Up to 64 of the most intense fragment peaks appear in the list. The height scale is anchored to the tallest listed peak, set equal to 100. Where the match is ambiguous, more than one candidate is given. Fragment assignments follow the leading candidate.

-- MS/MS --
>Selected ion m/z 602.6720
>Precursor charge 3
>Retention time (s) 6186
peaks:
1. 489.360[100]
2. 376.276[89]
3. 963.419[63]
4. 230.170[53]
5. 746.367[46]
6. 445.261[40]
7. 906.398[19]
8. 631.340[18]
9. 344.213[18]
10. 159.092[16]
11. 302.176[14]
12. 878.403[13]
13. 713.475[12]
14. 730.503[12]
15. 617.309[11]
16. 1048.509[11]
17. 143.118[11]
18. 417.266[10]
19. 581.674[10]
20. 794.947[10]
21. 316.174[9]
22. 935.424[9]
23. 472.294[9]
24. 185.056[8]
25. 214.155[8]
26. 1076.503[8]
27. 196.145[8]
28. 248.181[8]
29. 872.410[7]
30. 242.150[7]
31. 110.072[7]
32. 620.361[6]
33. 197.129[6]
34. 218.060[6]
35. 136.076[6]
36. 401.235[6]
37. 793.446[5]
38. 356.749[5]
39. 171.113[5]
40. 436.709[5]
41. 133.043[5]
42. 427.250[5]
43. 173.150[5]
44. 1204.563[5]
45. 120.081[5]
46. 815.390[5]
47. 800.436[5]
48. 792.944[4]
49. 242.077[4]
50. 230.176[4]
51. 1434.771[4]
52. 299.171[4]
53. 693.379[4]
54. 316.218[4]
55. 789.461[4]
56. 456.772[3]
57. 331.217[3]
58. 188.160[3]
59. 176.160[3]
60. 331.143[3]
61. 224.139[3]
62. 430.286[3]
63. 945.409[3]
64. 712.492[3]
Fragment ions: 376.276 y1+; 489.360 y2+; 730.503 y4+; 344.213 b1+; 445.261 b2+; 631.340 b3+; 746.367 b4+; 906.398 b5+; 963.419 b6+; 1076.503 b7+; 1204.563 b8+; 712.492 y4-H2O+; 713.475 y4-NH3+; 427.250 b2-H2O+; 945.409 b6-H2O+; 316.218 a1+; 417.266 a2+; 878.403 a5+; 935.424 a6+; 1048.509 a7+; 143.118 internal-GL-CO; 171.113 internal-GL; 214.155 internal-LQ-CO; 218.060 internal-C[+57.0215]G; 242.150 internal-LQ; 299.171 internal-GLQ; 331.143 internal-C[+57.0215]GL; 133.043 imm. C(cam); 159.092 imm. W; 230.170 cleaved tag
Putative IDs:
* [+229.1629]-NTWDC[+57.0215]GLQILK[+229.1629]	0.99
Calculated mass: 1804.9911 Da | Intensity explained: 75% | Backbone bonds with an ion: 10 of 10 | Source protein: Tricarboxylate transport protein, mitochondrial (SLC25A1, P53007) | Residues: 258-268 | Precursor neutral mass: 1804.994 Da | Order not shown by the fragments: none

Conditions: In terms of species, the sample is from Homo sapiens. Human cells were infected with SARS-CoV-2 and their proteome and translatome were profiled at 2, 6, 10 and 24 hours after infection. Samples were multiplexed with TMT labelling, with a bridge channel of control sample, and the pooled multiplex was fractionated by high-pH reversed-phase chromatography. Digestion was done with trypsin. The instrument was Q Exactive HF, and the fragmentation method was HCD.